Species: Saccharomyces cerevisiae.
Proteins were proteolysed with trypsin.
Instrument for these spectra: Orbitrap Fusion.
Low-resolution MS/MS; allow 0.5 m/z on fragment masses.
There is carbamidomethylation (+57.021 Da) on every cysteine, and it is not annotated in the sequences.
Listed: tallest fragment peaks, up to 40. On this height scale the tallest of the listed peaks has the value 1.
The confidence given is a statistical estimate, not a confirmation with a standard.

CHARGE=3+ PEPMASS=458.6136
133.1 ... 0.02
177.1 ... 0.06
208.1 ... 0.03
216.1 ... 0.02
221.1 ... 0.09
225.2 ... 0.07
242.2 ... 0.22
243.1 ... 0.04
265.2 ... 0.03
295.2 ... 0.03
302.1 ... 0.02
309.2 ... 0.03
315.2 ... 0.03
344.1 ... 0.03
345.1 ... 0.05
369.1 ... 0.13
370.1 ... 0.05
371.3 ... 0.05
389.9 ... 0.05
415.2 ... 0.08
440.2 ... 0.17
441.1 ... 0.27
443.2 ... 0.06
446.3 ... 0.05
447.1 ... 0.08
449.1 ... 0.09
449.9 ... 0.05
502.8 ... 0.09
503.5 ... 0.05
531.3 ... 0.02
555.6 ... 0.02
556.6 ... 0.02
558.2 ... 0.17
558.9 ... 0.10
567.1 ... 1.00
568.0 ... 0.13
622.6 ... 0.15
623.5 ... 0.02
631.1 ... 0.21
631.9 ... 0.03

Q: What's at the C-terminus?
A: That is arginine (R).

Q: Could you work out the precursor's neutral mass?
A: The calculation (m/z − 1.00728) × 3 returns 1372.819 Da.

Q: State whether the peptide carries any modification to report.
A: Modifications to report: none.

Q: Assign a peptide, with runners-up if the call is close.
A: IQQLISQFLKR
Posterior probability: 0.99

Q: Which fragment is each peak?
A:
389.9: y6²⁺
446.3: y7²⁺
502.8: y8²⁺
567.1: y9²⁺
631.1: y10²⁺
242.2: b2

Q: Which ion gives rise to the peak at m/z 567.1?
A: At m/z 567.1: y9²⁺, corresponding to the last 9 residues (QLISQFLKR), charge 2+.